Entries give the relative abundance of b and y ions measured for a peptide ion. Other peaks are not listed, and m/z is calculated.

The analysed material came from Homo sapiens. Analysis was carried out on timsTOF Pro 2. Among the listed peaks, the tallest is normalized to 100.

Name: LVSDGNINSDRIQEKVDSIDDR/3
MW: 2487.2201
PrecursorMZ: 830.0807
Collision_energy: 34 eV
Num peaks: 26
290.146 48 y2
300.192 64 b3
415.219 85 b4
474.243 24 y8++
538.765 55 y9++
605.289 57 y5
659.336 76 y11++
699.367 65 b7
706.860 100 b13++
720.316 12 y6
819.384 62 y7
835.429 70 b15++
838.416 59 y14++
884.963 57 b16++
895.437 66 y15++
947.479 31 y8
951.979 73 y16++
1009.001 46 y17++
1037.512 40 y18++
1076.522 54 y9
1095.025 48 y19++
1100.048 49 b20++
1138.541 73 y20++
1157.562 27 b21++
1171.570 25 b11
1188.075 47 y21++

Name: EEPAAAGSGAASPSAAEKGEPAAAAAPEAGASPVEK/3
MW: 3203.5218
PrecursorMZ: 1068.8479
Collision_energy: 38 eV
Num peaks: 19
259.092 50 b2
427.182 59 b4
492.753 90 y10++
528.272 44 y11++
569.257 55 b6
630.346 9 y6
758.404 21 y8
770.332 19 b9
841.369 32 b10
912.406 21 b11
984.500 9 y10
1039.985 39 b24++
1055.027 56 y23++
1075.503 32 b25++
1111.022 100 b26++
1147.069 36 y25++
1197.611 9 y13
1246.617 20 y28++
1473.726 36 y34++

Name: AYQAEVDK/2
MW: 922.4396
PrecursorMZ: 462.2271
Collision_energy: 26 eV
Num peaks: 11
235.108 10 b2
262.140 16 y2
361.208 52 y3
363.166 14 b3
434.203 9 b4
490.251 15 y4
561.288 49 y5
563.246 11 b5
689.346 100 y6
777.341 9 b7
852.410 10 y7

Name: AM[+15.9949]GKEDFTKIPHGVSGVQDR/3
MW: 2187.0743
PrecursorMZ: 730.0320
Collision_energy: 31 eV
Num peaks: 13
574.294 52 y5
661.326 71 y6
697.381 61 y13++
770.915 62 y14++
795.334 11 b7
817.416 100 y8
892.950 82 y16++
954.475 61 y9
985.508 52 y18++
1007.489 45 b19++
1024.477 46 b9
1051.528 26 y10
1137.561 75 b10

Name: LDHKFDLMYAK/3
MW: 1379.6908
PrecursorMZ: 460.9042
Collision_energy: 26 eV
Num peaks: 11
381.213 41 y3
435.229 55 b7++
512.254 43 y4
576.797 100 y9++
625.338 35 y5
634.311 57 y10++
740.365 52 y6
756.367 32 b6
869.452 49 b7
887.433 46 y7
1015.528 37 y8

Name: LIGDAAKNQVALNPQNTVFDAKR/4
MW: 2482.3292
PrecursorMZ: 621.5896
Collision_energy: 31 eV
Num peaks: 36
227.175 19 b2
374.251 22 y3
399.224 22 b4
456.251 19 b9++
489.278 24 y4
505.785 23 b10++
539.786 3 y9++
541.298 39 b6
541.304 27 b11++
588.312 100 y10++
597.846 6 b12++
636.346 38 y5
645.333 47 y11++
669.393 16 b7
701.875 26 y12++
703.394 17 b14++
735.415 27 y6
737.394 18 y13++
767.423 23 b15++
783.436 19 b8
786.928 17 y14++
824.444 8 b16++
836.462 40 y7
874.968 22 b17++
907.979 17 y16++
911.495 18 b9
950.505 43 y8
972.026 10 y17++
1007.545 18 y18++
1010.563 12 b10
1078.564 10 y9
1081.600 10 b11
1129.088 26 y21++
1175.617 19 y10
1289.660 8 y11
1308.727 7 b13

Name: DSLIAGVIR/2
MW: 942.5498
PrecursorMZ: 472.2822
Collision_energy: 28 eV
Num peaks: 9
288.203 24 y2
316.150 47 b3
387.271 40 y3
429.234 21 b4
444.293 39 y4
515.330 100 y5
557.293 11 b6
628.414 63 y6
741.498 38 y7

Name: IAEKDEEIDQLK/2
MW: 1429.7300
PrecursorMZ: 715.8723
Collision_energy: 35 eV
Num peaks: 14
314.171 87 b3
388.255 48 y3
503.282 43 y4
557.293 66 b5
616.366 57 y5
745.409 9 y6
815.378 50 b7
874.452 24 y7
928.462 18 b8
989.479 63 y8
1043.489 44 b9
1117.573 100 y9
1171.548 24 b10
1317.653 22 y11

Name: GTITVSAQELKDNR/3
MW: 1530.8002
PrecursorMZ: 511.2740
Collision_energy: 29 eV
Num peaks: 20
272.160 26 b3
289.162 30 y2
373.208 9 b4
404.189 25 y3
451.738 24 y7++
487.257 33 y8++
530.773 68 y9++
532.284 16 y4
559.309 8 b6
580.307 44 y10++
622.330 37 b12++
630.831 100 y11++
645.368 24 y5
679.352 14 b13++
687.373 38 y12++
774.410 32 y6
902.469 35 y7
973.506 25 y8
1060.538 35 y9
1159.607 16 y10

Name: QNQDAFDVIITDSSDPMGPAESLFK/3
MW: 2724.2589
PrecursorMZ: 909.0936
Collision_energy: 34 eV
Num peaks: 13
494.297 100 y4
538.776 41 y10++
683.321 70 y13++
791.430 32 y7
848.451 88 y8
904.443 88 y17++
918.395 21 b8
1031.479 45 b9
1076.544 45 y10
1120.543 60 y21++
1144.563 35 b10
1191.571 74 y11
1278.604 36 y12

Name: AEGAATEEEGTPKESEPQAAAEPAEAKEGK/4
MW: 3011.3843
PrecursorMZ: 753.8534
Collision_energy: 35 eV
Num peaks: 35
201.087 43 b2
258.108 38 b3
329.146 24 b4
333.177 25 y3
400.183 17 b5
415.224 41 y8++
461.272 10 y4
515.264 34 y10++
532.309 32 y5
550.783 16 y11++
586.301 38 y12++
630.273 31 b7
661.352 25 y6
698.857 50 y14++
732.389 19 y7
759.316 30 b8
808.850 28 b16++
829.441 100 y8
857.376 12 b17++
921.405 23 b18++
935.463 9 y18++
958.484 35 y9
983.989 26 y19++
992.443 26 b20++
1027.961 14 b21++
1029.521 5 y10
1034.513 22 y20++
1046.427 19 b11
1063.024 26 y21++
1092.482 34 b22++
1100.558 27 y11
1127.545 23 y22++
1143.480 9 b12
1171.595 12 y12
1192.067 12 y23++

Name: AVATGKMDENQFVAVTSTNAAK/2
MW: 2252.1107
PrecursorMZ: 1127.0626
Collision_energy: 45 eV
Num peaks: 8
528.314 45 b6
591.310 75 y6
692.357 100 y7
774.381 49 b8
862.463 62 y9
1017.467 91 b10
1108.600 31 y11
1350.701 82 y13

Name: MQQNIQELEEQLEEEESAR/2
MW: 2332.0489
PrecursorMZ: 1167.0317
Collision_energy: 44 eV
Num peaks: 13
591.273 85 y5
615.292 73 b5
720.316 66 y6
743.350 33 b6
849.358 51 y7
872.393 100 b7
962.443 18 y8
985.477 71 b8
1090.501 55 y9
1114.520 60 b9
1219.544 14 y10
1243.562 42 b10
1613.748 14 b13

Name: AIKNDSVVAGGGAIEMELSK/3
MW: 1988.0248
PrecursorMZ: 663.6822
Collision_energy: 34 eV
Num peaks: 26
234.145 36 y2
315.166 42 b6++
347.229 21 y3
414.235 33 b8++
427.266 32 b4
460.742 24 y8++
476.271 24 y4
535.285 22 b12++
542.293 26 b5
546.274 24 y11++
607.312 46 y5
629.325 28 b6
631.326 29 y13++
691.867 44 b15++
728.394 61 b7
736.355 100 y6
827.462 29 b8
849.439 35 y7
898.499 25 b9
920.476 31 y8
977.497 42 y9
1012.542 34 b11
1034.519 27 y10
1091.540 96 y11
1140.601 15 b13
1162.577 38 y12